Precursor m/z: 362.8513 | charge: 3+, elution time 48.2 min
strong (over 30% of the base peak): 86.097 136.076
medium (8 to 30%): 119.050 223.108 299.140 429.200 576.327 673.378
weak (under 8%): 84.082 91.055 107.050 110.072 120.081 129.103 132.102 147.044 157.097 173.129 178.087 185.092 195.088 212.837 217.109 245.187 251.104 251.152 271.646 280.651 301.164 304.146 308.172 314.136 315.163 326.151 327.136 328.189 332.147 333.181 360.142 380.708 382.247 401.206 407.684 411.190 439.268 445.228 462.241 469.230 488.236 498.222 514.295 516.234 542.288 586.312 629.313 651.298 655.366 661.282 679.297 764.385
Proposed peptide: YYSPHGHIL, 0.99
Modified residues: none | Calculated mass: 1085.5294 Da | Intensity explained: 72% | Source protein: Eukaryotic translation initiation factor 2A (EIF2A, Q9BY44) | Taxon: Homo sapiens | Neutral mass: 1085.532 Da | Order not fixed by the main ion series: none
Annotation: 86.097 is imm. L/I; 110.072 is imm. H; 132.102 is y1; 136.076 is imm. Y; 157.097 is SP-CO internal; 185.092 is SP internal; 195.088 is HG internal; 223.108 is YS-CO internal; 245.187 is y2; 251.104 is YS internal; 251.152 is HI internal; 299.140 is a2; 308.172 is GHI internal; 327.136 is b2; 332.147 is HGH internal; 380.708 is y7²⁺; 382.247 is y3; 429.200 is PHGH internal; 439.268 is y4; 462.241 is y8²⁺; 542.288 is PHGHI internal; 576.327 is y5; 673.378 is y6

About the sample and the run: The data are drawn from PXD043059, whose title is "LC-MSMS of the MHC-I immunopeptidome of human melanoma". The sample was taken from Homo sapiens. The samples were not digested with a protease. The instrument used was orbitrap.